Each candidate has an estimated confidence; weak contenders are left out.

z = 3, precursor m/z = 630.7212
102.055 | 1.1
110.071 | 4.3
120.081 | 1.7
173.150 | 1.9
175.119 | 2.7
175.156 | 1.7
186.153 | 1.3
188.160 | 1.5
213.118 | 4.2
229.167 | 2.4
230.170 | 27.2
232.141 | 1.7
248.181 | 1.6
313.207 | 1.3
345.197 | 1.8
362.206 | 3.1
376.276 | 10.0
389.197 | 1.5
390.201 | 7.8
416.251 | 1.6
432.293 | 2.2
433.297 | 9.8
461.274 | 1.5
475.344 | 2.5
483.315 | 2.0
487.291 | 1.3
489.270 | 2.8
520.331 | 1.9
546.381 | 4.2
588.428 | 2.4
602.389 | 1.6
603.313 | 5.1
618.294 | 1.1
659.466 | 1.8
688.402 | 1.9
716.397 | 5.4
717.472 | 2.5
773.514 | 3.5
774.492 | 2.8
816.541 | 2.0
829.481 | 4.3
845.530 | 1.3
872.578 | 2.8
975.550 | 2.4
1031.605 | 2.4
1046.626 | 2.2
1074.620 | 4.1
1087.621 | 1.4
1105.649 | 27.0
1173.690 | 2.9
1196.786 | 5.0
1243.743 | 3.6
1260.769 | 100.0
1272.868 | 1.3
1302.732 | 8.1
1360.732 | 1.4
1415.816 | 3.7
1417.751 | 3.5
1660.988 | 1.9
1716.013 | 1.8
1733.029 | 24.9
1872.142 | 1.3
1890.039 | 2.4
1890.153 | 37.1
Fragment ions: 376.28 = y_1 | 475.34 = y_2 | 588.43 = y_3 | 717.47 = y_4 | 816.54 = y_5 | 1272.87 = y_7 | 345.20 = b_1 | 618.29 = b_4 | 975.55 = b_5 | 1074.62 = b_6 | 1173.69 = b_7 | 1302.73 = b_8 | 1415.82 = b_9 | 1046.63 = a_6 | 1890.15 = precursor | 102.06 = Imm-E | 230.17 = intact tag
Hits:
- [+229.1629]-DSGEK[+229.1629]VVEIVK[+229.1629] (0.90)
Theoretical neutral mass: 1889.1442 Da | Share of listed intensity explained: 29% | Bonds covered: 8 of 10 | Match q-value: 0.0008 | From protein: U4/U6.U5 tri-snRNP-associated protein 1 (SART1, O43290) | Species: Homo sapiens | Order not shown by the fragments: S2-E4

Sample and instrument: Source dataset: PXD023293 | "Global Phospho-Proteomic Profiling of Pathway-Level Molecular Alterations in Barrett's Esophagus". The sample analysed here came from Homo sapiens. Sample details: material: esophageal biopsy; multiplexed: Barrett's esophagus, paired adjacent normal and non-Barrett's control biopsies. The protein sample was treated with trypsin for digestion. Instrument = Q Exactive HF-X. Fragment peaks have been charge-reduced to 1+ wherever their charge could be determined.